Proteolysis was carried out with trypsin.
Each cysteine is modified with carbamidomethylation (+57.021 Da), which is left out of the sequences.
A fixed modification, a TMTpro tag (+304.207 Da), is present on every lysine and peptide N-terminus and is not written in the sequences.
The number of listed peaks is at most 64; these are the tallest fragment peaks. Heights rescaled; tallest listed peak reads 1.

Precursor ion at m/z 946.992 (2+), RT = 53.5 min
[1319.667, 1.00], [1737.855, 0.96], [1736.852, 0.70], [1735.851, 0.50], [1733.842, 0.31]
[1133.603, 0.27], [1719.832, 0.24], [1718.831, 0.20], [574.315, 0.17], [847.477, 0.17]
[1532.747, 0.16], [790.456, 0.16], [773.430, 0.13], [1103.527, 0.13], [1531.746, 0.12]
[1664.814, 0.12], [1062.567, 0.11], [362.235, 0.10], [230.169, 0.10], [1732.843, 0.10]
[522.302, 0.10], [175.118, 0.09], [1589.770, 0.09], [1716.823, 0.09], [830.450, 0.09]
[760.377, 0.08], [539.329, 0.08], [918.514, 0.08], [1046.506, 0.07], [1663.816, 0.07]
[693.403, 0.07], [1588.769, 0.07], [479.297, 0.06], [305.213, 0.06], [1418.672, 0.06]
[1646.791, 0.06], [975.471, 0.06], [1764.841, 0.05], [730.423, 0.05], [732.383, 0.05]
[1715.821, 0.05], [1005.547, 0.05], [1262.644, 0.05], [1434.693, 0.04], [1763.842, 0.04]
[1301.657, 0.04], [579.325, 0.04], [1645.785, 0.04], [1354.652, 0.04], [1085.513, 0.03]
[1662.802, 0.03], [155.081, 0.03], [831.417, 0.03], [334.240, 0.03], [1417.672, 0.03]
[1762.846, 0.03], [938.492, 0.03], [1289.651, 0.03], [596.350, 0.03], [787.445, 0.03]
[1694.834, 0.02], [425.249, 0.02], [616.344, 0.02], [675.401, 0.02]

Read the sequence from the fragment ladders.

The precursor ion (m/z 946.992, charge 2+) has a neutral mass of 1891.969 Da.

y-ion ladder, read starting at the C-terminus, from H2O plus a proton (19.018):
y1 175.118: +156.100 = R
y? 539.329: +364.211 = residues left unassigned
y? 596.350: +57.021 = G
y? 693.403: +97.053 = P
y? 790.456: +97.053 = P
y? 847.477: +57.021 = G
y? 918.514: +71.037 = A
y? 1005.547: +87.033 = S
y? 1062.567: +57.020 = G
y? 1133.603: +71.036 = A
y? 1262.644: +129.041 = E
y? 1319.667: +57.023 = G
y? 1434.693: +115.026 = a mass that would fit D
y? 1531.746: +97.053 = P
Intact peptide (MH+) less the final y ion: 361.23 = G with the terminal +304.21

b-ion ladder, read starting at the N-terminus, from a single proton (1.007):
b1 362.235: +361.228 = G with the terminal +304.21
b3 574.315: +212.080 = possibly D + P
b? 760.377: +186.062 = possibly W, or A + D, or E + G
b? 831.417: +71.040 = A
b? 975.471: +144.054 = possibly G + S
b? 1046.506: +71.035 = A
b? 1103.527: +57.021 = G
b? 1354.652: +251.125 = residues left unassigned

Result: GP<115.026>GEAGSAGPPG<364.211>R, incomplete where a mass is shown.

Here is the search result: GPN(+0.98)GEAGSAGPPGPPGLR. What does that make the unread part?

115.026 = N(+0.98) (calculated 115.027)
364.211 = PPGL (calculated 364.211)
Whole peptide: calculated 1891.971 Da, measured 1891.969.

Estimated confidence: 99%
Explained peaks:
175.118	y1
539.329	y5
596.350	y6
693.403	y7
790.456	y8
847.477	y9
918.514	y10
1005.547	y11
1062.567	y12
1133.603	y13
1262.644	y14
1319.667	y15
1434.693	y16
1531.746	y17
362.235	b1
574.315	b3
760.377	b5
831.417	b6
975.471	b8
1046.506	b9
1103.527	b10
1354.652	b13
425.249	y4-NH3
522.302	y5-NH3
579.325	y6-NH3
773.430	y8-NH3
830.450	y9-NH3
1301.657	y15-H2O
1417.672	y16-NH3
1085.513	b10-H2O
334.240	a1
732.383	a5
155.081	int GP
305.213	whole tag
1532.747	y17 M+1